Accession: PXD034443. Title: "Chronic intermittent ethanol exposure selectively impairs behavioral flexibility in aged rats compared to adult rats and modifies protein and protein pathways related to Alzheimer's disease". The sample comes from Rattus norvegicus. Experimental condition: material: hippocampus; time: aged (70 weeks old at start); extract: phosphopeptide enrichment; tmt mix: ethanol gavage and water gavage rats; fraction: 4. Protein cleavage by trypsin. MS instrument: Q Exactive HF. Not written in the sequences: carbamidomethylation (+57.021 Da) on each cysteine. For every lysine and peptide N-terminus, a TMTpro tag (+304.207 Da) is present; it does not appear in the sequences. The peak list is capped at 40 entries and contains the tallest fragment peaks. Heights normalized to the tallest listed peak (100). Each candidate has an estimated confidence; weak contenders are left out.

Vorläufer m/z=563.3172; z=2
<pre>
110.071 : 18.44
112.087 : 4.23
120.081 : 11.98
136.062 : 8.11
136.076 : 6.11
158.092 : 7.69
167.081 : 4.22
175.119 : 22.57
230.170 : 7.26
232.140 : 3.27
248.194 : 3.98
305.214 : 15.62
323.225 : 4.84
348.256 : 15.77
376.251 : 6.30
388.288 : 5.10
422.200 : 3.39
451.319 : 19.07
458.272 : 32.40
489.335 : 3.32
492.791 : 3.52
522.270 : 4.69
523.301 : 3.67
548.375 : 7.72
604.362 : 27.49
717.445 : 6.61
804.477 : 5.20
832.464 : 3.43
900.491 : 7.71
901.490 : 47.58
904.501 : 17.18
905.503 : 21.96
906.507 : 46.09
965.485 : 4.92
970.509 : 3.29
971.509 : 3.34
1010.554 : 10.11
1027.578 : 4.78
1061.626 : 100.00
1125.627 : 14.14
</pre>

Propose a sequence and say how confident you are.
ALDLSM(ox)R
ID confidence: high, 99%
Other candidates: none found

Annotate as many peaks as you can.
458.272 [y4-CH4SO], 604.362 [b3], 175.119 [y1], 348.256 [a1], 305.214 [cleaved tag], 1125.627 [precursor], 158.092 [y1-NH3], 717.445 [b4], 376.251 [b1], 804.477 [b5], 522.270 [y4], 112.087 [R-NH3 immonium], 489.335 [b2]

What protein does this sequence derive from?
Cytochrome b-c1 complex subunit 7 (Uqcrb, K3W4V0), residues 66 to 72; it is shared, with other genes numbering 1.